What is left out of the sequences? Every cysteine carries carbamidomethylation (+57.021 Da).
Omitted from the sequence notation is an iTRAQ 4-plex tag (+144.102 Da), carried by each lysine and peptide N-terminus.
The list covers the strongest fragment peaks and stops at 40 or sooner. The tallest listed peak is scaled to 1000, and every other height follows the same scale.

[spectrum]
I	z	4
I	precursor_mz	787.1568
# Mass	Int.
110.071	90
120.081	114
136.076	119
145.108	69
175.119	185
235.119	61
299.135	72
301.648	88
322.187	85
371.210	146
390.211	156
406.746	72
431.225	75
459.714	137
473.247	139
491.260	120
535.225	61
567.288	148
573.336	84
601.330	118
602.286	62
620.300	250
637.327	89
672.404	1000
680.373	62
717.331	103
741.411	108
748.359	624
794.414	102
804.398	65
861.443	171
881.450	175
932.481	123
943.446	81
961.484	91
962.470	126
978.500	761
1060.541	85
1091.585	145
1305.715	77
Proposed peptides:
- SSATEQLAQFPENHGVTILPSNLYQTR (0.99)
Modifications: only the fixed ones
Theoretical neutral mass: 3144.5962 Da
Mass error: +0.6 ppm
Bonds covered: 15 of 26
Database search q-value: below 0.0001
Order not shown by the fragments: S1-A3, F10-V16, T17-I18, Y24-T26
Assigned peaks:
175.12  y1
567.29  y4
680.37  y5
794.41  y6
881.45  y7
978.50  y8
1091.59  y9
1305.72  y11
390.21  b3
491.26  b4
620.30  b5
748.36  b6
861.44  b7
932.48  b8
1060.54  b9
473.25  b4-18
602.29  b5-18
962.47  b17-18(2+)
299.14  PSN internal
535.23  PENHG internal
110.07  imm(H)
120.08  imm(F)
136.08  imm(Y)
145.11  whole tag

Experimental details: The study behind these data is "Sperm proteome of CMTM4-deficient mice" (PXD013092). Organism: Mus musculus. Sample conditions: material: sperm; itraq mix: Cmtm4 knockout and wild type. The enzyme used for digestion was trypsin. Data were collected on Q Exactive.